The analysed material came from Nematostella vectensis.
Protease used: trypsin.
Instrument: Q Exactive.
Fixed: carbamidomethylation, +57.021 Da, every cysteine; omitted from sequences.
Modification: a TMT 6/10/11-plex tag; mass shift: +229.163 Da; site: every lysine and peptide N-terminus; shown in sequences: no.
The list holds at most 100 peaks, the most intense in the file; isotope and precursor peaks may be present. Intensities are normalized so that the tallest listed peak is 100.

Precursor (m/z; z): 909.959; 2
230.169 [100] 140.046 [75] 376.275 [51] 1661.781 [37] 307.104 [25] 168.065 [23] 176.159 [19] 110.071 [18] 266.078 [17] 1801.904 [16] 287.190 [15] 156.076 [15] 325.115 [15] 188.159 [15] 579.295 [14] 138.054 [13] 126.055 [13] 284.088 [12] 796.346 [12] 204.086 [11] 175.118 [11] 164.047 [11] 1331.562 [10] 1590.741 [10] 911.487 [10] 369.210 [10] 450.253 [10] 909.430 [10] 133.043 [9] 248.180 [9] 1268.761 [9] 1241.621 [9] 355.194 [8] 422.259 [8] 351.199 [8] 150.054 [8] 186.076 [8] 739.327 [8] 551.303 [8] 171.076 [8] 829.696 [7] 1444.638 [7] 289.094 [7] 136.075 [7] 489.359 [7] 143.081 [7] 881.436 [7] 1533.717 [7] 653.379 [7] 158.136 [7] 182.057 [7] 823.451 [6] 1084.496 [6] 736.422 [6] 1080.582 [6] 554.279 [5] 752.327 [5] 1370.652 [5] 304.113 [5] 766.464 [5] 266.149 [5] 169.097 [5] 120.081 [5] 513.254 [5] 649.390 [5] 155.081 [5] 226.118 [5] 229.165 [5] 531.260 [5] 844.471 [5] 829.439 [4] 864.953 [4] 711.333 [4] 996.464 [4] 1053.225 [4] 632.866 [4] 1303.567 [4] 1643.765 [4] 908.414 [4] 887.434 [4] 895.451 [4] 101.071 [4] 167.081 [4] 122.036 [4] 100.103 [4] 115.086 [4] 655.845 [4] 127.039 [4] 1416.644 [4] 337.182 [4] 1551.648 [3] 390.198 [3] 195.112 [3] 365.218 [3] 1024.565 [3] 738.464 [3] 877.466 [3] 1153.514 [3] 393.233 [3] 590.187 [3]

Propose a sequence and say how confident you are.
GYECGLSSSCIK
Estimated confidence: firm
Close rivals: none

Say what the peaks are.
y1+ at 376.28 | y2+ at 489.36 | y3+ at 649.39 | y4+ at 736.42 | y5+ at 823.45 | y8+ at 1080.58 | b1+ at 287.19 | b2+ at 450.25 | b3+ at 579.30 | b4+ at 739.33 | b5+ at 796.35 | b7+ at 996.46 | a2+ at 422.26 | a3+ at 551.30 | a4+ at 711.33 | immonium C(cam) at 133.04 | immonium Y at 136.08 | cleaved tag at 230.17

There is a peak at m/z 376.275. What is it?
m/z 376.275 is identified as y1+, representing the last residue (K), charge 1+.

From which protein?
Alpha-mannosidase (NEMVEDRAFT_v1g166900, A7S628), residues 883 to 894.